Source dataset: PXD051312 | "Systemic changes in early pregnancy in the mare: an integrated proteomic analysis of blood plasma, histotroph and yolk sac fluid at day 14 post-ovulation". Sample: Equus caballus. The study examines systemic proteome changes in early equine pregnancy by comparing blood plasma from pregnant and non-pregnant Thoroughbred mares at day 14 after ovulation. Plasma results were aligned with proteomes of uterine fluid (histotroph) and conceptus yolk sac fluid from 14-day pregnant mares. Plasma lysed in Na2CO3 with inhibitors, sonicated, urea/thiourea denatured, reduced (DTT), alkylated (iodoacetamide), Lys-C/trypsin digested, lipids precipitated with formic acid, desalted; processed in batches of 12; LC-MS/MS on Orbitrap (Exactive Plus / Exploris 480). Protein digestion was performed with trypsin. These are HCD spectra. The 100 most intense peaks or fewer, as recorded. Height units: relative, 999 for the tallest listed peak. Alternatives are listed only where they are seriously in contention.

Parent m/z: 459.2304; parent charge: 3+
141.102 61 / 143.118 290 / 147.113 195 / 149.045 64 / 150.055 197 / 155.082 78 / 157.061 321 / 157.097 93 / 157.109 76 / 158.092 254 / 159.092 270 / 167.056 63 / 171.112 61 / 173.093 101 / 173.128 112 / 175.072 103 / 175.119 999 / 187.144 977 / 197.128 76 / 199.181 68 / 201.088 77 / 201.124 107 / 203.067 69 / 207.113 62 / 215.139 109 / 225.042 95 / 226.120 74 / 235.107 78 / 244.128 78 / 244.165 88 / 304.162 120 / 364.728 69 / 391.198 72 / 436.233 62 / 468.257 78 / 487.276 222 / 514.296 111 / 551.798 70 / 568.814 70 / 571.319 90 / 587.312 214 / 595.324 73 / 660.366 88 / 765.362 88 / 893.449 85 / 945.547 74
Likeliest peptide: SDAEAERLLSER (0.99)
Calculated monoisotopic mass: 1374.6739 Da
Precursor mass error: -3.3 ppm
Share of listed intensity explained: 33%
Bonds covered: 6 of 11
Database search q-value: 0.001
Source protein: Legumain (LGMN, F6QSX9)
Location: 370-381
Organism: Equus caballus
Observed mass: 1374.669 Da
Annotated peaks: 157.109: y1-H2O, 158.092: y1-NH3, 175.072: a2, 175.119: y1, 203.067: b2, 244.128: y4-NH3++, 304.162: y2, 391.198: y3, 487.276: y8++, 551.798: y9++, 587.312: y10++